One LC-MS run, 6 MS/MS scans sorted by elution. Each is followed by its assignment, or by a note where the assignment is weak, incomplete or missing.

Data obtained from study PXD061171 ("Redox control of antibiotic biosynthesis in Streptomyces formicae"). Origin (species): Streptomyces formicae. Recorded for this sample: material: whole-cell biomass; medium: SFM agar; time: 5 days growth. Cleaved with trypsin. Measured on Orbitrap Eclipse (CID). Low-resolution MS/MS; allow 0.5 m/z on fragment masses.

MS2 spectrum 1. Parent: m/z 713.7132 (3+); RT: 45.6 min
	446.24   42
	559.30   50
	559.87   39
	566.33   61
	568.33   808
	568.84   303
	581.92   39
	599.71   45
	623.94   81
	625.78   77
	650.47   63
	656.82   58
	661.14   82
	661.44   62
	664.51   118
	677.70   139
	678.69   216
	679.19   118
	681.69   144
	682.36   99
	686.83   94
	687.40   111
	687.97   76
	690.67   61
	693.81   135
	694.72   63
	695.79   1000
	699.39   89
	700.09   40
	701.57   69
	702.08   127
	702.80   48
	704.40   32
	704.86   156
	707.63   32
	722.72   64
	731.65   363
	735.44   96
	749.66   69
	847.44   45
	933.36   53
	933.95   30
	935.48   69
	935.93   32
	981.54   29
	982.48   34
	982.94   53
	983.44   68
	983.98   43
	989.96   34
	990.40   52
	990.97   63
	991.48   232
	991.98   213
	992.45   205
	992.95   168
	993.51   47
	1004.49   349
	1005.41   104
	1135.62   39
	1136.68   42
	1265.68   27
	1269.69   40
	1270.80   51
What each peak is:
- 446.24: y4
- 699.39: y6
- 1135.62: y10
- 568.33: y10^2
- 625.78: y11^2
- 735.44: b4
- 1004.49: b7
- 664.51: b10^2
- 847.44: b13^2
- 682.36: y6-NH3
- 1005.41: b7 13C
First choice: [+304.2071]-NTTNPGN[+0.9840]SVHLPRPSSR
Certainty: more likely than not, 70%

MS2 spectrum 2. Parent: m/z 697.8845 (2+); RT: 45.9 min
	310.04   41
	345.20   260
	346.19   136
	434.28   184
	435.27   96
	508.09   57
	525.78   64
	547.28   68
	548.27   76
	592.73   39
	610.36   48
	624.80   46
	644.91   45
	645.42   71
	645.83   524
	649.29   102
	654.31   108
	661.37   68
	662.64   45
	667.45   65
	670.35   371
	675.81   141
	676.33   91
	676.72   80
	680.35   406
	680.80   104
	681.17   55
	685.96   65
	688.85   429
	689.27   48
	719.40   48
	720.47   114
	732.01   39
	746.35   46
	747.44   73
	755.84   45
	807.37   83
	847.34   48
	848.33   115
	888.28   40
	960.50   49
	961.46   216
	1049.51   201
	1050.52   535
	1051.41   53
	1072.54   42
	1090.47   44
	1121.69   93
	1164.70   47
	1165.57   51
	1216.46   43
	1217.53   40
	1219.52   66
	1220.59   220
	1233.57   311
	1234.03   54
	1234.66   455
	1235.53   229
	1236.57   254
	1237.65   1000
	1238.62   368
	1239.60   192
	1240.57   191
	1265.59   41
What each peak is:
- 345.20: y3
- 746.35: y7
- 847.34: y8
- 960.50: y9
- 434.28: b1
- 547.28: b2
- 719.40: b4
- 1049.51: b7
- 1219.52: b9
- 688.85: p-H2O^2
First choice: [+304.2071]-ELTASQDAVR as its M+1 isotope
Certainty: more likely than not, 75%

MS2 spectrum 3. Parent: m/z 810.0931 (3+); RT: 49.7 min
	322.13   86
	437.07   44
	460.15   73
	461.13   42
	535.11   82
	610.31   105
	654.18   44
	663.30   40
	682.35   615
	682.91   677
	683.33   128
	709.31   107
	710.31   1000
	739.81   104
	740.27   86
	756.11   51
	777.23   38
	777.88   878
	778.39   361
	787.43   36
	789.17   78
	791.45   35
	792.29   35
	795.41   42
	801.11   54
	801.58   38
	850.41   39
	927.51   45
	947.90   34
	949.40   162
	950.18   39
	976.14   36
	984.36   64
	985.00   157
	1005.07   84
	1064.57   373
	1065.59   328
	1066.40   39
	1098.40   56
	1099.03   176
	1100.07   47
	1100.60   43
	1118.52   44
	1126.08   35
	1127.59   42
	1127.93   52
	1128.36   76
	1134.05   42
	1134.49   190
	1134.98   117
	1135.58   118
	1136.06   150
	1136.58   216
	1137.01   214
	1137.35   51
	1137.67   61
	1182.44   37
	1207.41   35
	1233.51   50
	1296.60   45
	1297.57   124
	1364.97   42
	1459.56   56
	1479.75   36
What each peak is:
- 460.15: y4
- 654.18: y10^2
- 682.91: y11^2
- 1479.75: y12
- 740.27: y12^2
- 1005.07: y17^2
- 535.11: b2
- 850.41: b5
- 949.40: b6
- 1064.57: b7
- 927.51: b13^2
- 985.00: b14^2
- 1099.03: b16^2
- 1127.59: b17^2
- 1233.51: y9-NH3
- 1118.52: b17-H2O^2
- 709.31: a4
First choice: [+304.2071]-DDTTIVDGGGN[+0.9840]K[+304.2071]ADVEGR
Certainty: about even, 60%
Also possible: [+304.2071]-DDTTIVDGGGNK[+304.2071]ADVEGR as its M+1 isotope, less likely, 20%
The 1 Da shift has two readings: isotope or deamidation.

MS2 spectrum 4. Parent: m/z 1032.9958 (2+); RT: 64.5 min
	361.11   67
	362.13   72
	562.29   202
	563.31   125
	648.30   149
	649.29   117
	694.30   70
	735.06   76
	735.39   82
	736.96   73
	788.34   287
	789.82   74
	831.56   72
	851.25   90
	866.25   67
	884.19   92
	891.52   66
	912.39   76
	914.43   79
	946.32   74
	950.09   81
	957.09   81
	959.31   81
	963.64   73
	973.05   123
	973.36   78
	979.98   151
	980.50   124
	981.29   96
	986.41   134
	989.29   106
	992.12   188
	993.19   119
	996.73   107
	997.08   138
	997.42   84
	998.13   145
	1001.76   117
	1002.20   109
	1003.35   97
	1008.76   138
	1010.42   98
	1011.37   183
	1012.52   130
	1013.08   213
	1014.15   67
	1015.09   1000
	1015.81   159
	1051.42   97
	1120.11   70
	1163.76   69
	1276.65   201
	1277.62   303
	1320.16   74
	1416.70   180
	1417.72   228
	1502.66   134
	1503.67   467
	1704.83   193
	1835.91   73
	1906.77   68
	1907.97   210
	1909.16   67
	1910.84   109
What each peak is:
- 361.11: y2
- 648.30: y5
- 1276.65: y11
- 1502.66: y13
- 362.13: b1
- 562.29: b3
- 788.34: b5
- 1416.70: b11
- 1503.67: b12
- 946.32: y8-NH3
- 694.30: y12-H2O^2
- 997.42: b7-NH3
- 986.41: a7
First choice: [+304.2071]-GAEPEPESLSDSAEWR as its M+1 isotope
Certainty: almost certain, 99%
Intensity explained: 24%

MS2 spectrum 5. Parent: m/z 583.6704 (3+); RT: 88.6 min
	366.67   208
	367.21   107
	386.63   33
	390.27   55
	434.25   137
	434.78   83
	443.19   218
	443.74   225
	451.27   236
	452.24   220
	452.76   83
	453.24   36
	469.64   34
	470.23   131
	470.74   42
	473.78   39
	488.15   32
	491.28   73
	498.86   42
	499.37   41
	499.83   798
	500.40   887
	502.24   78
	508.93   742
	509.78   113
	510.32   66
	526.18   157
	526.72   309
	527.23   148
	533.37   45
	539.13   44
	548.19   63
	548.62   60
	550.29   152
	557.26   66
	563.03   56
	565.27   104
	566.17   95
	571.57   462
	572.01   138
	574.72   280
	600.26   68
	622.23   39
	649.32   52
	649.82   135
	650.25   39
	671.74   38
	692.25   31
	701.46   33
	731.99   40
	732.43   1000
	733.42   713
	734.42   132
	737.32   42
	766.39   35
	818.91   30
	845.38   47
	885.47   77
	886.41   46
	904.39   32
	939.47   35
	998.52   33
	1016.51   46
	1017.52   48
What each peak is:
- 451.27: y3
- 732.43: y6
- 366.67: y6^2
- 845.38: y7
- 473.78: y8^2
- 434.25: b1
- 533.37: b2
- 701.46: b4
- 452.76: b6^2
- 1016.51: b7
- 508.93: b7^2
- 443.19: b6-H2O^2
- 499.83: b7-H2O^2
First choice: [+304.2071]-EVPATTLPALFER as its M+1 isotope
Certainty: almost certain, 99%
Intensity explained: 37%

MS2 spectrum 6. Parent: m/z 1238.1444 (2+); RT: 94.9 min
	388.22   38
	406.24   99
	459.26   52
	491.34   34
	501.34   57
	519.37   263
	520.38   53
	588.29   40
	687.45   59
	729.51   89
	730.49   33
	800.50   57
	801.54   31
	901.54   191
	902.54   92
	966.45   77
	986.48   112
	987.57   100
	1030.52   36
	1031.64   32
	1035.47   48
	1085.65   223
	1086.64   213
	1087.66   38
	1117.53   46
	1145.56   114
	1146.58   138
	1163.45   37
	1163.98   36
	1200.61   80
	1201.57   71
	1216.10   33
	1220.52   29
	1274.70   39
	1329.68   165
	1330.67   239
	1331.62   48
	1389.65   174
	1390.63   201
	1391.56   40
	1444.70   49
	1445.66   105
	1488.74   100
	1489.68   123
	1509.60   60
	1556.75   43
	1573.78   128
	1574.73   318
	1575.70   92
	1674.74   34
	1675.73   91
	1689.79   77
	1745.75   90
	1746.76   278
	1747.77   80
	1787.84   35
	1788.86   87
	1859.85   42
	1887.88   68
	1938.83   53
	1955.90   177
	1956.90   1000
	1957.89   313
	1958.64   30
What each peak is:
- 388.22: y4
- 459.26: y5
- 588.29: y6
- 687.45: y7
- 800.50: y8
- 986.48: y9
- 1085.65: y10
- 1200.61: y11
- 1329.68: y12
- 1444.70: y13
- 1573.78: y14
- 1745.75: y16
- 1955.90: y18
- 406.24: b1
- 519.37: b2
- 729.51: b4
- 901.54: b6
- 1030.52: b7
- 1145.56: b8
- 1274.70: b9
- 1389.65: b10
- 1488.74: b11
- 1674.74: b12
- 1787.84: b13
- 1556.75: y14-NH3
- 1938.83: y18-NH3
- 501.34: b2-H2O
- 491.34: a2
- 1117.53: a8
- 520.38: b2 13C
- 730.49: b4 13C
- 801.54: y8 13C
- 902.54: b6 13C
- 1201.57: y11 13C
First choice: [+304.2071]-TLPLGDEDEDVWIVEAAAAR as its M+1 isotope
Certainty: almost certain, 99%
Intensity explained: 42%